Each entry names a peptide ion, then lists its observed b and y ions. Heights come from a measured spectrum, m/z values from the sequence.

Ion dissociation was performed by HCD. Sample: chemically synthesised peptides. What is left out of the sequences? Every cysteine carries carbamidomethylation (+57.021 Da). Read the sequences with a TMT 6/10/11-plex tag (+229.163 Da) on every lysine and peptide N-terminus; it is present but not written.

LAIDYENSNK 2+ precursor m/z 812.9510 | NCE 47
343.2543	100	b1
376.2757	20	y1
414.2914	69	b2
490.3187	8	y2
527.3754	10	b3
577.3507	6	y3
642.4024	30	b4
691.3936	3	y4
805.4657	2	b5
934.5083	1	b6
983.4995	1	y6

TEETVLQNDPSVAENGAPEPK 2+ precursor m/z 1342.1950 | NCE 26
473.3285	29	y2
589.3031	6	b3
699.4238	51	y4
789.4192	16	b5
827.4824	13	y6
902.5032	16	b6
941.5254	12	y7
1030.5618	17	b7
1070.5680	8	y8
1141.6051	17	y9
1144.6047	10	b8
1259.6317	100	b9
1424.7583	86	y12
1539.7853	8	y13
1542.7849	10	b12
1653.8281	12	y14
1894.9708	8	y16
1984.9661	13	b17

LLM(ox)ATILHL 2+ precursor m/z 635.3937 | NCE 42
269.1608	100	y2
343.2543	34	b1
382.2449	11	y3
456.3383	42	b2
603.3737	24	b3
674.4108	23	b4
775.4586	41	b5
888.5426	20	b6
1001.6266	5	b7

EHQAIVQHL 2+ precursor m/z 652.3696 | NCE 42
269.1608	55	y2
348.1873	100	b4++
359.2128	22	b1
397.2194	2	y3
404.7294	18	b5++
454.2636	3	b6++
496.2717	44	b2
624.3303	49	b3
695.3674	74	b4
808.4515	38	b5
907.5199	14	b6
1035.5785	6	b7

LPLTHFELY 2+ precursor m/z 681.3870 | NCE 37
182.0812	4	y1
295.1652	5	y2
343.2543	26	b1
396.2525	65	b5++
440.3070	3	b2
469.7867	23	b6++
534.3080	48	b7++
553.3911	22	b3
590.8500	5	b8++
654.4388	100	b4
708.3351	1	y5
791.4977	18	b5
938.5661	1	b6
1019.5197	1	y8
1067.6086	2	b7

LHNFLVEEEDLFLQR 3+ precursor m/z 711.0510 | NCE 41
175.1190	13	y1
240.6602	18	b2++
297.6817	100	b3++
303.1775	5	y2
343.2543	15	b1
371.2159	42	b4++
416.2616	6	y3
427.7579	6	b5++
480.3132	40	b2
563.3300	9	y4
594.3561	29	b3
676.4141	23	y5
741.4245	14	b4
791.4410	8	y6
854.5086	6	b5
920.4836	8	y7
953.5770	2	b6
1049.5262	7	y8
1178.5688	9	y9
1277.6372	7	y10
1390.7213	1	y11

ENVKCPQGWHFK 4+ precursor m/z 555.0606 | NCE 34
330.7052	52	y3++
359.2128	2	b1
376.2757	36	y1
423.7448	5	y4++
452.2556	9	y5++
465.2946	33	b4++
473.2557	6	b2
523.3442	100	y2
545.3100	62	b5++
549.3061	3	y9+++
564.8112	4	y7++
565.6328	23	b10+++
572.3242	2	b3
593.8364	3	b6++
614.6556	4	b11+++
620.3432	4	y11+++
657.8657	28	b7++
660.4031	33	y3
686.3764	73	b8++
779.4160	38	b9++
846.4824	2	y4
847.9455	1	b10++
903.5038	5	y5
1128.6152	1	y7

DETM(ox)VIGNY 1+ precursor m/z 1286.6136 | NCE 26
345.1971	10	b1
466.2296	2	y4
474.2397	15	b2
575.2874	19	b3
712.3334	1	y6
722.3228	34	b4
821.3912	81	b5
934.4753	100	b6
991.4968	24	b7
1105.5397	40	b8

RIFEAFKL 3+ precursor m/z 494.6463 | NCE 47
132.1019	20	y1
193.6393	80	b1++
250.1813	13	b2++
323.7155	18	b3++
386.2713	85	b1
388.2368	73	b4++
423.7554	32	b5++
489.3598	100	y2
497.2896	13	b6++
499.3554	11	b2
636.4282	40	y3
646.4238	14	b3
707.4653	30	y4
775.4664	73	b4
836.5079	11	y5
846.5035	30	b5
983.5764	8	y6
993.5719	21	b6

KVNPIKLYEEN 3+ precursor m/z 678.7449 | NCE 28
133.0608	15	y1
262.1034	6	y2
294.2177	10	b1++
343.7519	25	b2++
391.1460	4	y3
400.7733	100	b3++
449.2997	11	b4++
505.8418	39	b5++
554.2093	3	y4
587.4281	4	b1
617.8477	11	y8++
667.2933	6	y5
684.4707	45	b6++
686.4965	8	b2
741.0128	23	b7++
800.5394	11	b3
822.5444	13	b8++
887.0657	17	b9++
951.5870	11	b10++
1024.5513	21	y6
1234.6881	14	y8
1348.7310	4	y9

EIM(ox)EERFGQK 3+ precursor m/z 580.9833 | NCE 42
252.6708	1	y2++
354.7157	3	y4++
359.2128	77	b1
376.2757	53	y1
432.7663	41	y5++
472.2969	49	b2
497.2876	100	y6++
504.3343	20	y2
561.3558	69	y3
561.8089	14	y7++
619.3323	10	b3
691.8686	2	y9++
708.4242	45	y4
748.3749	5	b4
877.4175	2	b5

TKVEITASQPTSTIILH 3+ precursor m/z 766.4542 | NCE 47
156.0768	100	y1
269.1608	15	y2
331.2179	5	b1
344.7415	6	b2++
382.2449	2	y3
394.2757	8	b3++
458.7970	67	b4++
515.3391	31	b5++
565.8629	45	b6++
601.3815	28	b7++
644.8975	19	b8++
688.4758	9	b2
708.9268	10	b9++
787.5442	6	b3
916.5868	16	b4
1029.6709	6	b5
1130.7185	6	b6
1201.7556	3	b7
1288.7877	3	b8
1416.8462	1	b9

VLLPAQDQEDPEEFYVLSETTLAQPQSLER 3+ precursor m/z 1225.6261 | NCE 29
175.1190	12	y1
304.1616	4	y2
329.2386	6	b1
442.3227	14	b2
504.2776	5	y4
555.4067	63	b3
723.4966	7	b5
729.3890	100	y6
851.5552	15	b6
857.4476	41	y7
928.4847	60	y8
966.5822	10	b7
1041.5687	16	y9
1094.6407	9	b8
1142.6165	14	y10
1223.6833	23	b9
1243.6641	19	y11
1338.7102	69	b10
1372.7067	7	y12
1459.7388	15	y13
1564.8057	5	b12
1572.8228	9	y14
1693.8483	5	b13
1840.9166	5	b14